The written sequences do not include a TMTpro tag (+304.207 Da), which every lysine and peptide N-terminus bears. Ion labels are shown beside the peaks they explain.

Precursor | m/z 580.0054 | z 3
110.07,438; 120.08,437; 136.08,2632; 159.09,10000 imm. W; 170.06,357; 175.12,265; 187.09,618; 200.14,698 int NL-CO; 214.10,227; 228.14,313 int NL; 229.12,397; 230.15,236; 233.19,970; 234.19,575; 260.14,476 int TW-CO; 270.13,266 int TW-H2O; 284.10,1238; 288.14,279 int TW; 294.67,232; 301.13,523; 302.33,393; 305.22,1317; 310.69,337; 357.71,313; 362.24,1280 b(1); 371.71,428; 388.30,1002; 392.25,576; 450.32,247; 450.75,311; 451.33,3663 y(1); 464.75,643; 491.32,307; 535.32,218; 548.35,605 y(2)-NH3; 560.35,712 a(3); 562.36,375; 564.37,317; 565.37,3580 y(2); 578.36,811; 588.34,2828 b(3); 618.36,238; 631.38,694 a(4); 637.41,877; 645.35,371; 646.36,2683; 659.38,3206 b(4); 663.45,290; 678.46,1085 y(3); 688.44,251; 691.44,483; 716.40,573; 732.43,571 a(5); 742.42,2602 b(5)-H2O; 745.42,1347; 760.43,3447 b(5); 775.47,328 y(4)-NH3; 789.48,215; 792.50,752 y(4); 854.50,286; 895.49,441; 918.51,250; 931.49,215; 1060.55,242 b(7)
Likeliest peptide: GPEATWNLNK
Posterior probability: 0.99
Precursor mass error: +13.6 ppm
Explained intensity: 60%
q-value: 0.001
Observed mass: 1736.994 Da
Residues the ladder does not order: P2-E3

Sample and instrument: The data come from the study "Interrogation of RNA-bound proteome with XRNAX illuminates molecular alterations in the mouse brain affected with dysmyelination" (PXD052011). The sample was obtained from Mus musculus. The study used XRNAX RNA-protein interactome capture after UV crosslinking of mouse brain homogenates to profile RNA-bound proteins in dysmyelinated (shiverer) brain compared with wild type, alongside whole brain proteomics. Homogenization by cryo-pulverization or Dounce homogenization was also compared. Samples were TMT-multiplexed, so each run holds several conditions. Protease for the digest: trypsin. Instrument = Q Exactive HF-X; fragmentation = HCD.